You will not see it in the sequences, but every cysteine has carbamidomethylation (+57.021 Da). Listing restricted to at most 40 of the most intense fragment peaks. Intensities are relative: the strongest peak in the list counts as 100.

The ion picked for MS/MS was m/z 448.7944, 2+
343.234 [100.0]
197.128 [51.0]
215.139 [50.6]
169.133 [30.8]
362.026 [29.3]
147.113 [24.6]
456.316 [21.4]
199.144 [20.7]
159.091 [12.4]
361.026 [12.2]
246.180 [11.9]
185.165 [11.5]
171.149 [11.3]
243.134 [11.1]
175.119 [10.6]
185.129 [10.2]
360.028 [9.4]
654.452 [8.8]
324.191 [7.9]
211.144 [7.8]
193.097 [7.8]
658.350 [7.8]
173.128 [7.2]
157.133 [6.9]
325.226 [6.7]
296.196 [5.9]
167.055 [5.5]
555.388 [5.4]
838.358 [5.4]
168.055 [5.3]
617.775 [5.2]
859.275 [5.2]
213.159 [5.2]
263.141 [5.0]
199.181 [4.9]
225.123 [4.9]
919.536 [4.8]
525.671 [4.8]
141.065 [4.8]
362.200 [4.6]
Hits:
1. ELVVIPVK - secure
Chemical formula: C43H77N9O11; Calculated mass: 895.5743 Da; Error: -0.0 ppm; Bonds covered: 6 of 7; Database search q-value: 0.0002; Source protein: Hypoxia up-regulated protein 1 (MMYC01_209757, A0A175VQ26); Position in protein: 660-667; Organism: Madurella mycetomatis; Precursor neutral mass: 895.574 Da; Order not fixed by the main ion series: E1-L2
Fragment annotation:
147.113 → y1
246.180 → y2
343.234 → y3
456.316 → y4
555.388 → y5
654.452 → y6
243.134 → b2
325.226 → y3-18
225.123 → b2-18
324.191 → b3-18
215.139 → a2
169.133 → int(PV-28)
171.149 → int(VV-28)
185.165 → int(LV-28)
197.128 → int(PV)
199.144 → int(VV)
211.144 → int(IP)
213.159 → int(LV)

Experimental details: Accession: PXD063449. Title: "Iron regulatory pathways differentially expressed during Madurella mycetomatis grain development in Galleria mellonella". The sample is from Madurella mycetomatis. The sample: strain: MM55; material: mycelia; treatment: iron limitation; time: 7 days; medium: iron-deplete yeast nitrogen base with glucose and glutamine, pH 6.5; extract: SDS lysate, FASP tryptic digest. The digesting enzyme was trypsin. The fragmentation method was HCD, and the measurements were made on Q Exactive.